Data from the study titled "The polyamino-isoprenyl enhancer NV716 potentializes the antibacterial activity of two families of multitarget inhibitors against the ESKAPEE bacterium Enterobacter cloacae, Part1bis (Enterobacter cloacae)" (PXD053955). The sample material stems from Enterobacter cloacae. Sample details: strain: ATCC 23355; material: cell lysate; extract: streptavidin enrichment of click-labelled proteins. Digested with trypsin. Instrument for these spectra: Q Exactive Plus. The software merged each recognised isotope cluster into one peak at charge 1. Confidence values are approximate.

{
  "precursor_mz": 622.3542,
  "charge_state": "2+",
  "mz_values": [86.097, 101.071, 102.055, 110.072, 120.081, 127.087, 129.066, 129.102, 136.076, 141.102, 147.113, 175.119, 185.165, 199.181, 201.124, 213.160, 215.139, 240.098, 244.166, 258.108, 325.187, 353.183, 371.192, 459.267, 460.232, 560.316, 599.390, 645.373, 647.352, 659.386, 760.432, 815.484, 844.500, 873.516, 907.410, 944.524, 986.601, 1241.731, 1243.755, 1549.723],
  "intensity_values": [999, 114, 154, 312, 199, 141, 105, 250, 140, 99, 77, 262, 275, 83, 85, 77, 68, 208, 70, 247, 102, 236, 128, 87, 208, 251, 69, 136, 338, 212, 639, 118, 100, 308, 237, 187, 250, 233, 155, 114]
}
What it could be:
  EQLLTVTGLNR | 0.99
Molecular formula: C53H94N16O18; Observed mass: 1242.694 Da; Order not shown by the fragments: E1-Q2, G8-N10
Annotated peaks: L/I immonium = 86.097; Q immonium = 101.071; a1 = 102.055; y1 = 175.119; internal TV = 201.124; internal LT = 215.139; b2-H2O = 240.098; b2 = 258.108; b3-H2O = 353.183; b3 = 371.192; y4 = 459.267; y5 = 560.316; y6 = 659.386; y7 = 760.432; y8 = 873.516; y9 = 986.601